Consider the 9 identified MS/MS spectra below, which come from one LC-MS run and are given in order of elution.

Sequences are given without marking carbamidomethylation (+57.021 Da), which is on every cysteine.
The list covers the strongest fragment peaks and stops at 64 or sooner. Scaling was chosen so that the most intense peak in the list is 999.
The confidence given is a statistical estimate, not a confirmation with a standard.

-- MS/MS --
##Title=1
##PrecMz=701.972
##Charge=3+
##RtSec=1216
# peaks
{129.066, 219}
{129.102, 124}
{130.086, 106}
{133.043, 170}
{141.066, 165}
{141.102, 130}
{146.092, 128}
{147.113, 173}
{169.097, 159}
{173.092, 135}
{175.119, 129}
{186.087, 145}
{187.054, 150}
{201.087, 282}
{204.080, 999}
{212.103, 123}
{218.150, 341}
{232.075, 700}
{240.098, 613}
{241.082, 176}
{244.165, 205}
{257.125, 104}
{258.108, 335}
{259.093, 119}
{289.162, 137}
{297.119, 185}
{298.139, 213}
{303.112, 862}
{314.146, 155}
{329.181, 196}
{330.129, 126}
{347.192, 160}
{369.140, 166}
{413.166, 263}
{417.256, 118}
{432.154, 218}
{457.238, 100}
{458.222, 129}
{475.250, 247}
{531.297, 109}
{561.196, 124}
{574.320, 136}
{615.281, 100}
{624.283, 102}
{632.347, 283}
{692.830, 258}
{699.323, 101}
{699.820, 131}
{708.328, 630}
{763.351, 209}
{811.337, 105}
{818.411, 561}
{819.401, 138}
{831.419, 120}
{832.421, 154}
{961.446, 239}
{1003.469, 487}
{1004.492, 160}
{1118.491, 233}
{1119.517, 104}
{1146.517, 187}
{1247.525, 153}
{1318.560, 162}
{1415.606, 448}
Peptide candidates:
1. CAAEEQPAEDGQGETNKNR: 99%
Molecular formula: C81H130N28O36S
Matched intensity: 43%
Identified fragments:
  133.043 a1
  175.119 y1
  204.080 a2
  232.075 b2
  289.162 y2
  298.139 int(PAE)
  303.112 b3
  330.129 int(AEE)
  413.166 int(PAED)
  417.256 y3
  432.154 b4
  531.297 y4
  561.196 b5
  615.281 y11-H2O²⁺
  624.283 y11²⁺
  632.347 y5
  699.323 y13-H2O²⁺
  699.820 y13-NH3²⁺
  708.328 y13²⁺
  763.351 y14-H2O²⁺
  818.411 y7
Likely also present: QQGQEEQVQEAK, 2+, precursor 701.33. Ions: y1 147.113, y2 218.150, b2 257.125, b3 314.146, y3 347.192, y4 475.250, y5 574.320, y7 831.419

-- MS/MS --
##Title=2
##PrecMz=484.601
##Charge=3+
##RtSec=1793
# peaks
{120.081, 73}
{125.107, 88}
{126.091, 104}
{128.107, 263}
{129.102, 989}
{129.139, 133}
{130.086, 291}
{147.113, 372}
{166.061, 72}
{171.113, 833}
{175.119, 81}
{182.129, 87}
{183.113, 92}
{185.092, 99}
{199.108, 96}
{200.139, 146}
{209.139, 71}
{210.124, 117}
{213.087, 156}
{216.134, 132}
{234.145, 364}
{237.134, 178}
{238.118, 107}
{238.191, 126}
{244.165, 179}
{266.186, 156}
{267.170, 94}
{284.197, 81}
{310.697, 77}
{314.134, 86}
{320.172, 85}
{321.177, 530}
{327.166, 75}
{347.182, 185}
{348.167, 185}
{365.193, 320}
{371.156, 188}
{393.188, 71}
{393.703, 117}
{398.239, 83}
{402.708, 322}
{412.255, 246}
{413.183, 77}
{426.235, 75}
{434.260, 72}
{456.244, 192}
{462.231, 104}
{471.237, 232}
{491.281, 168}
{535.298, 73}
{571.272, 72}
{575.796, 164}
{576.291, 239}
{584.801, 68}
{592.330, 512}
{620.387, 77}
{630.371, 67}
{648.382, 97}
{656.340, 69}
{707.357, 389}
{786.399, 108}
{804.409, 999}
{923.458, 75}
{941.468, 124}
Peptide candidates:
1. (ac)-LKQVHPDTGISSK: 99%
Molecular formula: C63H106N18O21
Matched intensity: 77%
Identified fragments:
  128.107 a1
  129.102 y1-H2O
  130.086 y1-NH3
  147.113 y1
  171.113 int(GI)
  185.092 int(PD-CO)
  209.139 int(VH-CO)
  213.087 int(PD)
  216.134 y2-H2O
  234.145 y2
  237.134 int(VH)
  266.186 b2-H2O
  267.170 b2-NH3
  284.197 b2
  314.134 int(PDT)
  321.177 y3
  365.193 int(QVH)
  371.156 int(PDTG)
  393.703 y8-H2O²⁺
  402.708 y8²⁺
  412.255 b3
  434.260 y4
  462.231 y9-H2O²⁺
  471.237 y9²⁺
  491.281 y5
  571.272 int(PDTGIS)
  575.796 y11-H2O²⁺
  576.291 y11-NH3²⁺
  584.801 y11²⁺
  592.330 y6
  620.387 a5
  630.371 b5-H2O
  648.382 b5
  707.357 y7
  786.399 y8-H2O
  804.409 y8
  923.458 y9-H2O
  941.468 y9

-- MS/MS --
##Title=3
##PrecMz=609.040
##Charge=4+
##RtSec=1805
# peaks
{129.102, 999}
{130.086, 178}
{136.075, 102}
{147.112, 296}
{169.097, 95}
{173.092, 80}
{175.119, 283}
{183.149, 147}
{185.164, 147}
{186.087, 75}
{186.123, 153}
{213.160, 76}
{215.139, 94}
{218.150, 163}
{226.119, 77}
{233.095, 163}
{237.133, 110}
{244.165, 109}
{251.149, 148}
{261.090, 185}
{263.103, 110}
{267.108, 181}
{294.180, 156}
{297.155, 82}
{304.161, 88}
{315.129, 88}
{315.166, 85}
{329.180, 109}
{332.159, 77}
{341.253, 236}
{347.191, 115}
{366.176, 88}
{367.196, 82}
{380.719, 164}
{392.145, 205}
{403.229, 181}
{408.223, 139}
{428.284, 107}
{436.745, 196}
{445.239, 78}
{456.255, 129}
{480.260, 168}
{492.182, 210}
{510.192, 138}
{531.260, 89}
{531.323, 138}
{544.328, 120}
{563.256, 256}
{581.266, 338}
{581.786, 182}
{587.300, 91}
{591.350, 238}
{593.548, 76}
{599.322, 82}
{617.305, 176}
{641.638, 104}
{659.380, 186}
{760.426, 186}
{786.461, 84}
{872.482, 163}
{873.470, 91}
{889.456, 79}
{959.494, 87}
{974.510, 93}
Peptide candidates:
1. MELHGEGSSSGKATGDETGAKVER: 99%
Molecular formula: C97H161N31O40S
Matched intensity: 23%
Identified fragments:
  175.119 y1
  233.095 a2
  261.090 b2
  304.161 y2
  380.719 y7²⁺
  403.229 y3
  445.239 y8²⁺
  531.260 y10²⁺
  531.323 y4
  581.786 y11²⁺
  617.305 y12²⁺
  641.638 y20³⁺
  659.380 y6
  760.426 y7

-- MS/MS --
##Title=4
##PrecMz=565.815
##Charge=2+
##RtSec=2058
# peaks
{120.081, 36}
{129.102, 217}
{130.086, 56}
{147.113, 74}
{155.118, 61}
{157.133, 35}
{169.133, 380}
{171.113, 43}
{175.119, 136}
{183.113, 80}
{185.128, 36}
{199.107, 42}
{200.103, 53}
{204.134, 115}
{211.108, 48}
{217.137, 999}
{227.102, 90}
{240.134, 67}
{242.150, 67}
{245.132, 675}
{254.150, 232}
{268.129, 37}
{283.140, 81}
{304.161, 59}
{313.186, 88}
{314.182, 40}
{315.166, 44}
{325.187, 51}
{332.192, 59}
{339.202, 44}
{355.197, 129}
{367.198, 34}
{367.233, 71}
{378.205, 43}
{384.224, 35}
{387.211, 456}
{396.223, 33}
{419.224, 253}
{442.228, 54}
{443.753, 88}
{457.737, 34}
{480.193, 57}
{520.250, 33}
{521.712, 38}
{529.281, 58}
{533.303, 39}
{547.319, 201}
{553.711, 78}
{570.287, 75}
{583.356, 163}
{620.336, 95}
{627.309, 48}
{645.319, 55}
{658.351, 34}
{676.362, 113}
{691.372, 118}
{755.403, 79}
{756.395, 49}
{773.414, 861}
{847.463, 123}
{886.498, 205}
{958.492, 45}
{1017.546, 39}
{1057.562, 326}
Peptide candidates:
1. IMLPEKSQGK: 99%
Molecular formula: C49H87N13O15S
Matched intensity: 62%
Identified fragments:
  129.102 y1-H2O
  130.086 y1-NH3
  147.113 y1
  199.107 int(PE-CO)
  204.134 y2
  217.137 a2
  227.102 int(PE)
  245.132 b2
  314.182 y3-H2O
  315.166 y3-NH3
  332.192 y3
  355.197 int(PEK)
  378.205 y7-H2O²⁺
  387.211 y7²⁺
  419.224 y4
  442.228 int(PEKS)
  443.753 y8²⁺
  547.319 y5
  570.287 int(PEKSQ)
  627.309 int(PEKSQG)
  658.351 y6-H2O
  676.362 y6
  755.403 y7-H2O
  773.414 y7
  886.498 y8
  1017.546 y9

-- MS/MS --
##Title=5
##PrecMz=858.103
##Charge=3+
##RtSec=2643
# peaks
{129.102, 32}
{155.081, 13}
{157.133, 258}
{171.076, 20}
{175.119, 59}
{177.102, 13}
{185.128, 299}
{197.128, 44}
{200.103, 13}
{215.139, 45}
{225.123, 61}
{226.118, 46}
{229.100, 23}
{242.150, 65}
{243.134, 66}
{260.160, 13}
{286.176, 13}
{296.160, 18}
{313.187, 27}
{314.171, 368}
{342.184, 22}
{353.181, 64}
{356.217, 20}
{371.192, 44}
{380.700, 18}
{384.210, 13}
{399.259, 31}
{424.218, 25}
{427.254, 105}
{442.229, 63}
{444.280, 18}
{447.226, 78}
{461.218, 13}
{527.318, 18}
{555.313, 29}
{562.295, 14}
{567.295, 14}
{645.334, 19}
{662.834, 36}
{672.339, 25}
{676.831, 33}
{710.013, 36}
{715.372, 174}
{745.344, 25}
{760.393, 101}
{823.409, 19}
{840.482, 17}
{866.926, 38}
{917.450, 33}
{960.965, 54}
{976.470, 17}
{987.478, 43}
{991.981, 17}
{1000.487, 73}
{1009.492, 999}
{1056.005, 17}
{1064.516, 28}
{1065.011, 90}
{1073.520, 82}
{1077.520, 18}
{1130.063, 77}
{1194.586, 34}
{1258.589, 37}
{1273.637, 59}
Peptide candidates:
1. ALELQPSTSTDRPVTSEPTSQATR: 99%
Molecular formula: C106H178N32O42
Matched intensity: 84%
Identified fragments:
  157.133 a2
  175.119 y1
  185.128 b2
  197.128 int(PV)
  200.103 int(QA)
  215.139 int(LE-CO)
  225.123 int(LE-H2O)
  226.118 int(QP)
  242.150 int(LQ)
  243.134 int(LE)
  286.176 a3
  296.160 b3-H2O
  314.171 b3
  353.181 int(ELQ-H2O)
  356.217 int(LEL)
  371.192 int(ELQ)
  380.700 y7²⁺
  399.259 a4
  427.254 b4
  527.318 a5
  555.313 b5
  562.295 y5
  645.334 y6-H2O
  715.372 y13²⁺
  760.393 y7
  823.409 y15²⁺
  866.926 y16²⁺
  917.450 y17²⁺
  960.965 y18²⁺
  976.470 y9
  1000.487 y19-H2O²⁺
  1009.492 y19²⁺
  1064.516 y20-H2O²⁺
  1065.011 y20-NH3²⁺
  1073.520 y20²⁺
  1077.520 y10
  1130.063 y21²⁺
  1194.586 y22²⁺
  1273.637 y12

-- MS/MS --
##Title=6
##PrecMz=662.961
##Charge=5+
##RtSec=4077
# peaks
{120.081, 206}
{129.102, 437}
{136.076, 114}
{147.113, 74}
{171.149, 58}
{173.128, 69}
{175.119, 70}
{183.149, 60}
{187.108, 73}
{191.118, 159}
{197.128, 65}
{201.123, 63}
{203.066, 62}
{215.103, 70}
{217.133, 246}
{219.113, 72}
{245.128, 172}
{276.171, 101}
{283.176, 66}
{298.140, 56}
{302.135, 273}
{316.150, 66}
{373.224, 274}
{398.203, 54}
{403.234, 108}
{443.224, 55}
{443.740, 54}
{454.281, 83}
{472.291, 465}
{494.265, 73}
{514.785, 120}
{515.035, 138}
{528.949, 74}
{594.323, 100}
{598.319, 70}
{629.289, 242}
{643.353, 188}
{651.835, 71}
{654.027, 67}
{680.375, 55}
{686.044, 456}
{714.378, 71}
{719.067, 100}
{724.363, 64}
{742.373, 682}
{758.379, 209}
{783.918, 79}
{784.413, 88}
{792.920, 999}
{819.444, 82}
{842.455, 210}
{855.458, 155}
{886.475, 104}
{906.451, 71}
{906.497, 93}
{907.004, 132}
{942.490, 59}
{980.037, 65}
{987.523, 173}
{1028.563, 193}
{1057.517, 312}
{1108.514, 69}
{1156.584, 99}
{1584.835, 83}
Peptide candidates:
1. KAQDEGLLSDVVPFKVPGKDTVTKDNGIRPS: 99%
Molecular formula: C145H240N40O48
Matched intensity: 83%
Identified fragments:
  120.081 imm F
  173.128 int(LS-CO)
  187.108 int(DV-CO)
  197.128 int(VP)
  201.123 int(LS)
  203.066 int(SD)
  215.103 int(DV)
  217.133 int(PF-CO)
  245.128 int(PF)
  276.171 int(FK)
  283.176 int(PGK)
  298.140 int(LSD-H2O)
  302.135 int(SDV)
  316.150 int(LSD)
  373.224 int(PFK)
  398.203 int(PGKD)
  443.224 b4
  443.740 y8²⁺
  454.281 y4-H2O
  472.291 y4
  494.265 y9²⁺
  528.949 y15³⁺
  594.323 y11²⁺
  598.319 int(PGKDTV)
  629.289 b6
  643.353 y6
  651.835 y12²⁺
  686.044 y19³⁺
  714.378 a7
  719.067 y20³⁺
  724.363 b7-H2O
  742.373 b7
  758.379 y7
  783.918 y15-H2O²⁺
  784.413 y15-NH3²⁺
  792.920 y15²⁺
  819.444 y23³⁺
  842.455 y16²⁺
  855.458 b8
  886.475 y8
  906.497 y17²⁺
  907.004 y17²⁺ M+1
  942.490 b9
  980.037 y18²⁺
  987.523 y9
  1028.563 y19²⁺
  1057.517 b10
  1156.584 b11
  1584.835 y15

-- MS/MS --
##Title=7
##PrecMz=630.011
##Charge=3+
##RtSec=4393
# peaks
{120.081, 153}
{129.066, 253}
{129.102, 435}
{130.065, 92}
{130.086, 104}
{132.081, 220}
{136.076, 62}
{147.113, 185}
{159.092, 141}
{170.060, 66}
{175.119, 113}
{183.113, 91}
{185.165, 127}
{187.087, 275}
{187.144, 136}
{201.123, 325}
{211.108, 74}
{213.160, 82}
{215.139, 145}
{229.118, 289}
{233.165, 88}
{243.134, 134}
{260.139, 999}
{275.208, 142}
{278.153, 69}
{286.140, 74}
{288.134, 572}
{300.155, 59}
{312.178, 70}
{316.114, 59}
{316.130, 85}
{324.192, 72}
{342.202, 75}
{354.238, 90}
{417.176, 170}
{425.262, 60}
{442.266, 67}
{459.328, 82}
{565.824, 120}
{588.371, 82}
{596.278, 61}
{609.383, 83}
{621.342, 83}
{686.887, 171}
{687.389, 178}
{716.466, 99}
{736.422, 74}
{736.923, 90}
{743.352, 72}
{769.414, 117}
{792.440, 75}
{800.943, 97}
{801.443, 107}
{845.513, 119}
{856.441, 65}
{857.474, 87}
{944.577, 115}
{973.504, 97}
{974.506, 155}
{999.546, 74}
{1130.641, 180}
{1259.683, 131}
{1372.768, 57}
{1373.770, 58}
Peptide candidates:
1. TWEVLEGEVEKEALKK: 99%
Molecular formula: C85H138N20O28
Matched intensity: 70%
Identified fragments:
  129.102 y1-H2O
  130.086 y1-NH3
  147.113 y1
  159.092 imm W
  185.165 int(VL-CO)
  201.123 int(EV-CO)
  211.108 int(EV-H2O)
  213.160 int(VL)
  215.139 int(LE-CO)
  229.118 int(EV)
  243.134 int(LE)
  260.139 a2
  275.208 y2
  286.140 int(GEV)
  288.134 b2
  300.155 int(LEG)
  316.114 int(EGE)
  316.130 int(WE)
  324.192 int(EVL-H2O)
  342.202 int(EVL)
  417.176 b3
  442.266 int(KEAL)
  459.328 y4
  565.824 y10²⁺
  588.371 y5
  621.342 y11-H2O²⁺
  686.887 y12²⁺
  687.389 y12²⁺ M+1
  716.466 y6
  736.422 y13²⁺
  736.923 y13²⁺ M+1
  800.943 y14²⁺
  801.443 y14²⁺ M+1
  845.513 y7
  944.577 y8
  1130.641 y10
  1259.683 y11
  1372.768 y12
  1373.770 y12 M+1

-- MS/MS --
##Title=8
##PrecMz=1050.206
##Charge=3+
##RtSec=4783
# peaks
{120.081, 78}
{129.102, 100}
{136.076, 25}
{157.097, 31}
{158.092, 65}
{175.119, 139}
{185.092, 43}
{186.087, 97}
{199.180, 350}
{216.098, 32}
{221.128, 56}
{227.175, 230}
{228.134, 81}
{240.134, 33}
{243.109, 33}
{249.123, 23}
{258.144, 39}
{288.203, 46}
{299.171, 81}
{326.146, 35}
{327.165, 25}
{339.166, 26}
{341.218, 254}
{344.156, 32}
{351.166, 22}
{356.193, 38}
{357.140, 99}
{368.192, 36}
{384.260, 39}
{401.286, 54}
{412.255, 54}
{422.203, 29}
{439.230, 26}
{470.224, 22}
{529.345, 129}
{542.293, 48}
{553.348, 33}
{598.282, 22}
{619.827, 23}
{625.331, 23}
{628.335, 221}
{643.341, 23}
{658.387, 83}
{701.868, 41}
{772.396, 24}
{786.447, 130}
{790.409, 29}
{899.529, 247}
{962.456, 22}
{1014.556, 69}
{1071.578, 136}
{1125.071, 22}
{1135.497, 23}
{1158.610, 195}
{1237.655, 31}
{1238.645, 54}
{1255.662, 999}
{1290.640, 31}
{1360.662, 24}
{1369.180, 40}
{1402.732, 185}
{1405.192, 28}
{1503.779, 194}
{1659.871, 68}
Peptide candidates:
1. ILNAGTNTDGFKEQGVTFPSGDIQEQLIR: 99%
Molecular formula: C137H218N38O47
Matched intensity: 91%
Identified fragments:
  120.081 imm F
  129.102 int(GV-CO)
  157.097 int(GV)
  158.092 y1-NH3
  175.119 y1
  185.092 int(PS)
  186.087 int(NA)
  199.180 a2
  216.098 int(TN)
  221.128 int(TF-CO)
  227.175 b2
  228.134 int(LN)
  240.134 int(KE-H2O)
  243.109 int(NAG)
  249.123 int(TF)
  258.144 int(KE)
  288.203 y2
  299.171 int(LNA)
  341.218 b3
  344.156 int(NAGT)
  356.193 int(LNAG)
  357.140 int(PSGD)
  384.260 y3-NH3
  401.286 y3
  412.255 b4
  470.224 int(PSGDI)
  529.345 y4
  598.282 int(PSGDIQ)
  619.827 y11-NH3²⁺
  628.335 y11²⁺
  658.387 y5
  701.868 y12²⁺
  786.447 y6
  899.529 y7
  1014.556 y8
  1071.578 y9
  1125.071 y20²⁺
  1158.610 y10
  1237.655 y11-H2O
  1238.645 y11-NH3
  1255.662 y11
  1360.662 y25-NH3²⁺
  1369.180 y25²⁺
  1402.732 y12
  1503.779 y13
  1659.871 y15

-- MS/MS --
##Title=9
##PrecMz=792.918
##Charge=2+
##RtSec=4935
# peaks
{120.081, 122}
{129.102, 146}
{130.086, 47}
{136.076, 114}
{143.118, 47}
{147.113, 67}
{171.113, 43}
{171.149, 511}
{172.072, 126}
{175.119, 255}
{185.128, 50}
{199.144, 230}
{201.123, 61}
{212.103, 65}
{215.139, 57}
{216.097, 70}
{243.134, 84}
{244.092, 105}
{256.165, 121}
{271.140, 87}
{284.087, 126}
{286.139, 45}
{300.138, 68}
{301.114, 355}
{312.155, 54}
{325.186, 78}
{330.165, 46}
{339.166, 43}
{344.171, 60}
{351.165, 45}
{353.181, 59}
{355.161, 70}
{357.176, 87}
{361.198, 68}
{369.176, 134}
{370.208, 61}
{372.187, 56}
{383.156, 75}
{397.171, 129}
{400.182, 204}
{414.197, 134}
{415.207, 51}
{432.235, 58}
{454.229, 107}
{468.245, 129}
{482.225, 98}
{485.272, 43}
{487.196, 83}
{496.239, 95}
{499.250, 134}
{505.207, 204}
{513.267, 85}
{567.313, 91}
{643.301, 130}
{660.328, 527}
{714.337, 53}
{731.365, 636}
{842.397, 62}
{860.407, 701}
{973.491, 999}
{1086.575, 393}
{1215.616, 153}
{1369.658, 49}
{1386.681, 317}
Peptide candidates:
1. VVGNEIIEAPMAWR: 99%
Molecular formula: C71H113N19O20S
Matched intensity: 74%
Identified fragments:
  171.149 a2
  172.072 int(GN)
  175.119 y1
  199.144 b2
  215.139 int(EI-CO)
  216.097 int(NE-CO)
  243.134 int(EI)
  244.092 int(NE)
  256.165 b3
  271.140 int(VGN)
  300.138 int(APM)
  301.114 int(GNE)
  339.166 int(NEI-H2O)
  344.171 y2-NH3
  353.181 b4-NH3
  357.176 int(NEI)
  361.198 y2
  370.208 b4
  400.182 int(VGNE)
  414.197 int(GNEI)
  415.207 y3-NH3
  432.235 y3
  482.225 b5-NH3
  499.250 b5
  643.301 y5-NH3
  660.328 y5
  714.337 y6-NH3
  731.365 y6
  842.397 y7-H2O
  860.407 y7
  973.491 y8
  1086.575 y9
  1215.616 y10
  1369.658 y12-NH3
  1386.681 y12

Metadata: Sample from Homo sapiens. The sample: clinical group: histologically normal; time: fetal; material: liver; extract: basic reversed-phase peptide fractionation; method: basic reversed-phase fractionation, LTQ Orbitrap Elite; fraction: 27. Ion dissociation was performed by HCD.